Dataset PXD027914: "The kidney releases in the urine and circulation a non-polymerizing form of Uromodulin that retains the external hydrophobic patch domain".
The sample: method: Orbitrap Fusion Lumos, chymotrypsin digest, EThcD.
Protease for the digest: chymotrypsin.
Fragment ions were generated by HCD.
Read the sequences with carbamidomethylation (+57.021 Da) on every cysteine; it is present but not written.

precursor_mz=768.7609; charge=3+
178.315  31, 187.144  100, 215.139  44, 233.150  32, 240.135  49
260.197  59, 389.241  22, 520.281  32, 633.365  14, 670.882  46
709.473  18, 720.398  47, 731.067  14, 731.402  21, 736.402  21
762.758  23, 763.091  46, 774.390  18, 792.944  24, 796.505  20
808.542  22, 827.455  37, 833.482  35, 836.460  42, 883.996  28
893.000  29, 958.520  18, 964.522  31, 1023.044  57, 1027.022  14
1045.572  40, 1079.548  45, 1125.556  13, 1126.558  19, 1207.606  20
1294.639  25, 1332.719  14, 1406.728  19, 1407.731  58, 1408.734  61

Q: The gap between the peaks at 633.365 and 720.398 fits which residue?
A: Peak-to-peak difference 87.033; matches serine (S), residue mass 87.032.

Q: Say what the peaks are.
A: y2 at 260.20, y3 at 389.24, y4 at 520.28, y5 at 633.37, y6 at 720.40, y7 at 833.48, y8 at 964.52, y9 at 1079.55, y10 at 1207.61, y11 at 1294.64, y18²⁺ at 1045.57, b2 at 215.14, b6 at 709.47, b7 at 808.54, b12²⁺ at 670.88, b13²⁺ at 736.40, b14²⁺ at 792.94, b15²⁺ at 836.46, b16²⁺ at 893.00, b17²⁺ at 958.52, b18²⁺ at 1023.04, b15-H2O²⁺ at 827.46, b16-H2O²⁺ at 884.00, a2 at 187.14, prec-H2O³⁺ at 762.76, prec-NH3³⁺ at 763.09

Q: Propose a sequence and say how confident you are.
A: TLPRIKVTTSQDMLSIMEKL
Confidence: very strong

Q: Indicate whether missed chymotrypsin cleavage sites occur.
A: 1; cleavage was missed after L14.

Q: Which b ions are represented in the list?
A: b2, b6, b7, b12, b13, b14, b15, b16, b17 and b18.

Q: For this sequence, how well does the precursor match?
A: Calc. m/z 768.7604, error +0.7 ppm.